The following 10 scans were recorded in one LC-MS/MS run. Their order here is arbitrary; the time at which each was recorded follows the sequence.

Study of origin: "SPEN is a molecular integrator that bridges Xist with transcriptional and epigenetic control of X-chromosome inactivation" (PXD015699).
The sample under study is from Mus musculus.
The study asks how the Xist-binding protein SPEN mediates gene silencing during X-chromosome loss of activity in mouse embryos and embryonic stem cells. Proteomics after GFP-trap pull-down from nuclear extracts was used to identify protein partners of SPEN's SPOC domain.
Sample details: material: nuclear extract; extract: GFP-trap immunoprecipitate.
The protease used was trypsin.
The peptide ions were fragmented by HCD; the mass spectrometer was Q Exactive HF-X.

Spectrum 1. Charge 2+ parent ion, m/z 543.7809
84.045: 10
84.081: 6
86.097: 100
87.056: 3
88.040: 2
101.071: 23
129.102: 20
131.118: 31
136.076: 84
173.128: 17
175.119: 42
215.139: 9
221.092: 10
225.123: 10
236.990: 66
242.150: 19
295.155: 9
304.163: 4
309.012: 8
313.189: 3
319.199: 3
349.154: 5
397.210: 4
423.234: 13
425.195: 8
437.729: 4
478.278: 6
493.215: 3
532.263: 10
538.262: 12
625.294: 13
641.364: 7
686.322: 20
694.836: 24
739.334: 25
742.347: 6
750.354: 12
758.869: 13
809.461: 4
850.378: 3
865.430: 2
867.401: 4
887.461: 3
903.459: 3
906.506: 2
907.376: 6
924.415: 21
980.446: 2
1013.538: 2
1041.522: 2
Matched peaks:
y1 +R 175.119
y2 +E 304.163
y7 887.461
b3 +QAL 313.189
b4-18 423.234
b5-17 538.262
a1 101.071
imm(E-18) 84.045
imm(L/I) 86.097
imm(N) 87.056
Putative peptide: QALQNEVER [good]
Apparently also in the isolation window: YGQNSDFTR (2+), giving b2 221.092, b3 349.154, y5 625.294, y6 739.334, y7 867.401, y8 924.415
RT: 28.1 min

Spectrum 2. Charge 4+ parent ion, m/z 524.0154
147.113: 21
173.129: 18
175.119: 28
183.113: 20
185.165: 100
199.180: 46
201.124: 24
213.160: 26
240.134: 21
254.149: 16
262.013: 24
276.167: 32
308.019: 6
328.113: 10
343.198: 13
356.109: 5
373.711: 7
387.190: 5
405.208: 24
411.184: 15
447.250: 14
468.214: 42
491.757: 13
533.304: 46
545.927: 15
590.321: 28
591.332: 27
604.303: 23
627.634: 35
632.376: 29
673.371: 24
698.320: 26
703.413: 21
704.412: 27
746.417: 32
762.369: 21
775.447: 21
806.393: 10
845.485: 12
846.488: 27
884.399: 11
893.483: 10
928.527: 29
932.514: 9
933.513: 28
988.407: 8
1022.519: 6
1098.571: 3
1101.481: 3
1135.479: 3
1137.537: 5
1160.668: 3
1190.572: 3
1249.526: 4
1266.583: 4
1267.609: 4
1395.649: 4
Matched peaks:
y1 +R 175.119
y2 +T 276.167
y3 +E 405.208
y4 +K 533.304
y5 +V 632.376
y6 +N 746.417
y6^2+ 373.711
y7 +F 893.483
y7^2+ 447.250
y8 +E 1022.519
y9 +D 1137.537
y10 +E 1266.583
y11 +E 1395.649
y11^2+ 698.320
y12^2+ +K 762.369
y14^2+ +DE 884.399
y15^3+ +L 627.634
b2 +VI 213.160
a2 185.165
int. EKE 387.190
Putative peptide: VILDEKEEDEFNVKETR [firm]
RT: 46.1 min

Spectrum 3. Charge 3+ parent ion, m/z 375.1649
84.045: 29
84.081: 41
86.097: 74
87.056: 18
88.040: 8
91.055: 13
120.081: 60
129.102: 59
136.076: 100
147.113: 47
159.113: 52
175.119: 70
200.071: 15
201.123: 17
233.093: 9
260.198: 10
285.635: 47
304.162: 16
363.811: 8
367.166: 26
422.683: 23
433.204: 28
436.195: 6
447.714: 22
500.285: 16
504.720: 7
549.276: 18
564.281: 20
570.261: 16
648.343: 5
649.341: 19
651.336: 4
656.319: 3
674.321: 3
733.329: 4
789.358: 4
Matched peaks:
y1 +R 175.119
y2 +E 304.162
y3 +E 433.204
y4 +H 570.261
y4^2+ 285.635
y5 +Y 733.329
y5^2+ 367.166
y6-18^2+ 422.683
a1 87.056
imm(E-18) 84.045
imm(F) 120.081
imm(Y) 136.076
Putative peptide: NFEYHEER [firm]
RT: 26.3 min

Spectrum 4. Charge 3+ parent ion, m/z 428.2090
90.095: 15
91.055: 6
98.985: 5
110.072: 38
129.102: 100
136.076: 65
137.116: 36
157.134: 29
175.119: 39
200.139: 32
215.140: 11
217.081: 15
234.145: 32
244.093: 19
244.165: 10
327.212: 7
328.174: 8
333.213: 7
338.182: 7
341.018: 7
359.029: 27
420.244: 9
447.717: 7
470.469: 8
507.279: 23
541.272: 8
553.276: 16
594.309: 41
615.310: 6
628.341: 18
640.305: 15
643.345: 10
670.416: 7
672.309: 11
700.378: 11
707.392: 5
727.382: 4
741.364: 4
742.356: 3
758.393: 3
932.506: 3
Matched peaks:
y2 +SK 234.145
y3 +V 333.213
y4 +S 420.244
y5 +S 507.279
y6 +S 594.309
y7 +I 707.392
y1-18 129.102
b3-18 244.093
Putative peptide: SSSEANISSSVSK [firm]
RT: 27.0 min

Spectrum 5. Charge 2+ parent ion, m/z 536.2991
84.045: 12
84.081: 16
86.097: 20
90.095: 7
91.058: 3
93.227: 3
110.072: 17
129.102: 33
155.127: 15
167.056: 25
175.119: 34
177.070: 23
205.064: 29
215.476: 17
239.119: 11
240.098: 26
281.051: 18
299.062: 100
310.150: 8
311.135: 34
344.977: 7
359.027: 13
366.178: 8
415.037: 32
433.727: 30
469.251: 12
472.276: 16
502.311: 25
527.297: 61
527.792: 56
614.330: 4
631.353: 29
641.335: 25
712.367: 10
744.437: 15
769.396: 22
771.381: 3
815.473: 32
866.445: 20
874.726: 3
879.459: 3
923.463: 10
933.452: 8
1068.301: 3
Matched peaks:
y1 +R 175.119
y4 +AQK 502.311
y5 +E 631.353
y6 +L 744.437
y7 +A 815.473
y8^2+ +Q 472.276
b6 641.335
y5-17 614.330
b2-18 239.119
b2-17 240.098
b3-18 310.150
b3-17 311.135
b8-18 879.459
parent-18^2+ 527.297
parent-17^2+ 527.792
imm(E-18) 84.045
imm(K-17) 84.081
imm(L/I) 86.097
Putative peptide: QQALEAQKR [firm]
RT: 18.1 min

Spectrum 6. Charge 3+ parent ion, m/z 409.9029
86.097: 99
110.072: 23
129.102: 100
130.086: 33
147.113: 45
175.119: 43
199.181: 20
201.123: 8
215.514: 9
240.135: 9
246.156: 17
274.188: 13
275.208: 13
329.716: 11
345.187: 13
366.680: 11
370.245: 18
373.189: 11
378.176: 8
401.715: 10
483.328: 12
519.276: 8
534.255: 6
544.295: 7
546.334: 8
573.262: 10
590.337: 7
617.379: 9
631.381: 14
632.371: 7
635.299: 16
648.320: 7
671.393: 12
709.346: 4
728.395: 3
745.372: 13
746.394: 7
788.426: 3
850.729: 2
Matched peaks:
y1 +K 147.113
y2 +K 275.208
y4 +ED 519.276
y5 +E 648.320
y6 +P 745.372
y6^2+ 373.189
b3 +KQL 370.245
b4 +L 483.328
y1-18 129.102
y1-17 130.086
b2-17 240.135
imm(L/I) 86.097
Putative peptide: KQLLPEEDKK [firm]
RT: 25.2 min

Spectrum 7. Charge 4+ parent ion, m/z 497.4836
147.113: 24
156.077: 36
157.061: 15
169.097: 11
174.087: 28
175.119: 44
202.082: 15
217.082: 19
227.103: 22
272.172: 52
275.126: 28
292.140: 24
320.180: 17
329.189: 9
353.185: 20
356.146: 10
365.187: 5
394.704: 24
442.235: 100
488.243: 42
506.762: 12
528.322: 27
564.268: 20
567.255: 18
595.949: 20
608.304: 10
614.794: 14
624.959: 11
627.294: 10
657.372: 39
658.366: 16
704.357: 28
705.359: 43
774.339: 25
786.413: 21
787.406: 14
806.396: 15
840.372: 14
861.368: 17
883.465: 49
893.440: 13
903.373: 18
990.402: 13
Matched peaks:
y1 +R 175.119
y2 +P 272.172
y4 +KQ 528.322
y5 +E 657.372
y5^2+ 329.189
y6 +E 786.413
y7 +P 883.465
y7^2+ 442.235
y8^2+ +E 506.762
y9^2+ +D 564.268
y10^2+ +T 614.794
y15^3+ 595.949
y16^3+ +S 624.959
b2 +NS 202.082
y5-18^2+ 320.180
a2 174.087
int. TD 217.082
int. EP 227.103
int. EPE 356.146
Putative peptide: NSGSREQTDEPEEKQPR [firm]
RT: 18.0 min

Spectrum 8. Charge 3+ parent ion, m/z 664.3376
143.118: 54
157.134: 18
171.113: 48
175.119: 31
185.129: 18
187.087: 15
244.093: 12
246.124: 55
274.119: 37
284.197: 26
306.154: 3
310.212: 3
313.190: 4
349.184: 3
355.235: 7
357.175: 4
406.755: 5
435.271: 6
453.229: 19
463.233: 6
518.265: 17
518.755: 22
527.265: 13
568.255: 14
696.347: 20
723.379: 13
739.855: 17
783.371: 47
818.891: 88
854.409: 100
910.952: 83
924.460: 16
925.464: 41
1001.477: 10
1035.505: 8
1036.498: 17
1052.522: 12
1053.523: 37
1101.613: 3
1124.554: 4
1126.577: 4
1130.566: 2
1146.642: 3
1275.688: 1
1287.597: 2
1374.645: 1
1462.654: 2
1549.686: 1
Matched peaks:
y1 +R 175.119
y3 +SS 349.184
y6 +LFN 723.379
y11^2+ 696.347
y12^2+ +S 739.855
y13^2+ +S 783.371
y14^2+ +A 818.891
y15^2+ +A 854.409
y16^2+ +L 910.952
b2 +AV 171.113
b3 +L 284.197
b4 +A 355.235
y9-17 1124.554
y11-17 1374.645
a2 143.118
int. LA-28 157.134
int. LA 185.129
Putative peptide: AVLAASSSYFRDLFNSSR [firm]
RT: 73.0 min

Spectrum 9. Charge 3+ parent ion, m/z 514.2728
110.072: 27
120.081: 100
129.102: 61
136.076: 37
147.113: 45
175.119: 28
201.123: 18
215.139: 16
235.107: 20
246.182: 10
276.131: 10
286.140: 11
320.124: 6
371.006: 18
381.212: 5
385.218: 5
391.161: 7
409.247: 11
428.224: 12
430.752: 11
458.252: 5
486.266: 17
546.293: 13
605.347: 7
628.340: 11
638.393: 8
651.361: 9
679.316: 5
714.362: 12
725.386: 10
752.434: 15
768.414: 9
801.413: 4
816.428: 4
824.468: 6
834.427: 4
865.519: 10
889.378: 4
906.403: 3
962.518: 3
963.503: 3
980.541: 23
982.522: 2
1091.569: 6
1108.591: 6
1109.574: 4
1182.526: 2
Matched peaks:
y1 +K 147.113
y2 +V 246.182
y3 +Y 409.247
y5 +TK 638.393
y6 +N 752.434
y7 +L 865.519
y8 +D 980.541
y9 +Q 1108.591
y10^2+ +F 628.340
y12^2+ +GD 714.362
b3 +LGD 286.140
y1-18 129.102
y8-18 962.518
y8-17 963.503
y9-17 1091.569
y9-17^2+ 546.293
int. GDF 320.124
int. DFQ 391.161
imm(F) 120.081
imm(Y) 136.076
Putative peptide: LGDFQDLNTKYVK [firm]
RT: 50.9 min

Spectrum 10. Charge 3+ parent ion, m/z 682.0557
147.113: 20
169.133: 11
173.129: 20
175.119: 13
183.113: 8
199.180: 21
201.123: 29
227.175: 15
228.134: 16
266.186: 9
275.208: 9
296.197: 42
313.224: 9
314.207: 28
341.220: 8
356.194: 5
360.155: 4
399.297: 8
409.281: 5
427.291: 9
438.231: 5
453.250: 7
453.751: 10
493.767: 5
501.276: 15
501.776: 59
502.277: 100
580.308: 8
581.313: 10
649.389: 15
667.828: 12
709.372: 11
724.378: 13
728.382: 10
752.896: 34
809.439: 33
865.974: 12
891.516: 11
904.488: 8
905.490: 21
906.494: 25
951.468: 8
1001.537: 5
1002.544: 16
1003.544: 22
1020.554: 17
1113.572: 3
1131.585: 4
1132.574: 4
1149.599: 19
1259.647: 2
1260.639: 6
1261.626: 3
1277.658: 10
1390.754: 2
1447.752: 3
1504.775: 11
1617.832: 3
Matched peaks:
y1 +K 147.113
y2 +K 275.208
y6 649.389
y8 +EL 891.516
y9 +E 1020.554
y10 +E 1149.599
y11 +Q 1277.658
y12 +L 1390.754
y13 +G 1447.752
y13^2+ 724.378
y14 +G 1504.775
y14^2+ 752.896
y15^2+ +I 809.439
y16^2+ +L 865.974
b2 +LS 201.123
b3 +L 314.207
b4 +L 427.291
y9-18 1002.544
y9-18^2+ 501.776
y10-18 1131.585
y10-17 1132.574
y11-18 1259.647
y11-17 1260.639
b2-18 183.113
b3-18 296.197
b4-18 409.281
a2 173.129
a4 399.297
int. LL-28 199.180
int. LL 227.175
int. IGG 228.134
int. LIGG 341.220
int. GGLQ 356.194
Putative peptide: LSLLIGGLQEEELSTSVKK [firm]
RT: 70.3 min